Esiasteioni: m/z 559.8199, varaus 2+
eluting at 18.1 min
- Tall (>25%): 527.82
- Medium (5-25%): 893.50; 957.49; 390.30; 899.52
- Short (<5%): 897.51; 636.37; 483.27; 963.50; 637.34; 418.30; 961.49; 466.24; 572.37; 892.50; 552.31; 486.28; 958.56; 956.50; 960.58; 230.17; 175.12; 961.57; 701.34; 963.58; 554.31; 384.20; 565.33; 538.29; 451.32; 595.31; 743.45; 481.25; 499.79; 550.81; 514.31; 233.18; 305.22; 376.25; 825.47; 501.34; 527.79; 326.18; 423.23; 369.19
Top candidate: [TMTpro]-IM[Oxidation]APPGGR
Conf.: 90%
Not ruled out: -
Elemental formula: C42[13C]7H84N12[15N]2O13S; Calculated monoisotopic mass: 1117.6239 Da; Error: +1.2 ppm; Share of listed intensity explained: 66%; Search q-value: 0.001; Organism: Mus musculus; Observed mass: 1117.625 Da
Explained peaks:
- 527.82: precursor-CH4SO++
- 390.30: a1
- 636.37: b3
- 483.27: y5
- 637.34: y7-CH4SO
- 418.30: b1
- 466.24: y5-NH3
- 572.37: b3-CH4SO
- 175.12: y1
- 701.34: y7
- 554.31: y6
- 565.33: b2
- 550.81: precursor-H2O++
- 305.22: cleaved tag
- 501.34: b2-CH4SO
- 369.19: y4-NH3

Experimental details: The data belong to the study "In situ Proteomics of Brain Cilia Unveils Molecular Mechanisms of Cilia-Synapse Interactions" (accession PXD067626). Origin (species): Mus musculus. Experimental condition: extract: streptavidin-enriched biotinylated proteins; fraction: fraction 7. The digestion used trypsin. The method of fragmentation was HCD.